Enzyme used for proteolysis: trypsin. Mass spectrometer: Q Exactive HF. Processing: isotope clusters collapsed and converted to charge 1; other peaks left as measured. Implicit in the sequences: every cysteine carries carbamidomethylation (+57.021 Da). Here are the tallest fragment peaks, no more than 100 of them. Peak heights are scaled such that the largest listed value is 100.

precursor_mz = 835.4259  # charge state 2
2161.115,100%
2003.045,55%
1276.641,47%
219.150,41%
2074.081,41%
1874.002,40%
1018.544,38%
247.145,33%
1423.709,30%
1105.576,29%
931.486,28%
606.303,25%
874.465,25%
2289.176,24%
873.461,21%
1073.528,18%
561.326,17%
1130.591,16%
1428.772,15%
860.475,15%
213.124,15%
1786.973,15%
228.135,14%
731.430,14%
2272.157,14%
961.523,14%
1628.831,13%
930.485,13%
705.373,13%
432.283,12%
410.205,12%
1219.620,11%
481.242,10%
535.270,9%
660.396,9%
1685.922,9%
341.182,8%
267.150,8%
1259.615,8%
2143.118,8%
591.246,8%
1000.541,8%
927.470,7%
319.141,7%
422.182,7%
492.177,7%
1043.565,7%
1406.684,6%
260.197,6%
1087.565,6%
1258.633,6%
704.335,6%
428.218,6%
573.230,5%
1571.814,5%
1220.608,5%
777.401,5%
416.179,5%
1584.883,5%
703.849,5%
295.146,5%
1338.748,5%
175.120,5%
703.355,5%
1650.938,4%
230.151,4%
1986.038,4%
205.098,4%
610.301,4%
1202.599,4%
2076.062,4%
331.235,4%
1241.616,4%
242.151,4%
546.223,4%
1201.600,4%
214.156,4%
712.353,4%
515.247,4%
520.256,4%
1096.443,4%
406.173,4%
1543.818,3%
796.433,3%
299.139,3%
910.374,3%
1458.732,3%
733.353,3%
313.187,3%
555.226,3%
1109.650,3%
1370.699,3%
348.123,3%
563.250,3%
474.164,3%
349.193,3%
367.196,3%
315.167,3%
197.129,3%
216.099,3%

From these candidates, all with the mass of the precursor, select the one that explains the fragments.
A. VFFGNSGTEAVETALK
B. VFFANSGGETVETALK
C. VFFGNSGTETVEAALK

A
The matched b and y ions number 15 for A, 9 for B and 13 for C.

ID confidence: 99%
Ion assignments:
mz,ion
219.15,a2
247.15,b2
260.20,y2
319.14,internal FGN
331.24,y3
406.17,internal FGNS
432.28,y4
561.33,y5
660.40,y6
703.36,y14-H2O++
703.85,y14-NH3++
712.35,y14++
731.43,y7
860.48,y8
961.52,y9
1000.54,y10-H2O
1018.54,y10
1087.57,y11-H2O
1105.58,y11
1201.60,y12-H2O
1202.60,y12-NH3
1219.62,y12
1258.63,y13-H2O
1259.62,y13-NH3
1276.64,y13
1406.68,y14-NH3
1423.71,y14